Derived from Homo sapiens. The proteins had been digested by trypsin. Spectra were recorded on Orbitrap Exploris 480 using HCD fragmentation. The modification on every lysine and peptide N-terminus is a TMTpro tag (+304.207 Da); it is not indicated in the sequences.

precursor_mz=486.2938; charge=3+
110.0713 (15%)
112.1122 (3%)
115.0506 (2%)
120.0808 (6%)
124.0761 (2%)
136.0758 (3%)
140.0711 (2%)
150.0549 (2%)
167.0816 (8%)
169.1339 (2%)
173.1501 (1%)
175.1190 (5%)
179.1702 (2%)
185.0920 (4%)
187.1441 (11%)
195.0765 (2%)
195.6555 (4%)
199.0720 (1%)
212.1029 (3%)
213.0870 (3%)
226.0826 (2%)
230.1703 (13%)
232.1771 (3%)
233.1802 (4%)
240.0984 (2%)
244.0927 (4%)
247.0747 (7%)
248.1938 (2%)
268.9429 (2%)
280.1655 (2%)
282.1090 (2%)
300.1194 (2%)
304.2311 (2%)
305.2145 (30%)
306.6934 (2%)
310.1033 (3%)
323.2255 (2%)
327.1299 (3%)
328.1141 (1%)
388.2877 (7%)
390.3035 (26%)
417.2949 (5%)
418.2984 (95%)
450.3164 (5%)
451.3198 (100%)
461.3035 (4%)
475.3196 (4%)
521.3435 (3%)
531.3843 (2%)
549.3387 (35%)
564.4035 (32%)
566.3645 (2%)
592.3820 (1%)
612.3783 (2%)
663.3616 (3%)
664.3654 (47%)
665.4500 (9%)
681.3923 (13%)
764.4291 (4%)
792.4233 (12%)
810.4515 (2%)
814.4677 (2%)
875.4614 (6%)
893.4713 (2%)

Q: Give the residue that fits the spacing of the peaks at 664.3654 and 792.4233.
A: The difference is 128.0579, which corresponds to glutamine (Q), residue mass 128.0586.

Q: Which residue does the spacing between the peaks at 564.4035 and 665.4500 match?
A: The distance between the peaks is 101.0465, which fits the residue mass of threonine (T), 101.0477.

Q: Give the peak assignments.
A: y1+ +K (451.3198); y2+ +L (564.4035); y3+ +T (665.4500); b1+ +I (418.2984); b2+ +M (549.3387); b3+ +D (664.3654); b4+ +Q (792.4233); b5+ +T (893.4713); b5-H2O+ (875.4614); a1+ (390.3035); a2+ (521.3435); a4+ (764.4291); internal-DQ (244.0927); internal-MD (247.0747); cleaved tag (305.2145)

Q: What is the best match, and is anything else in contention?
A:
1. IMDQTLK: 99%

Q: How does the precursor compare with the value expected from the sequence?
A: With a calculated m/z of 486.2945, the error comes to -1.4 ppm.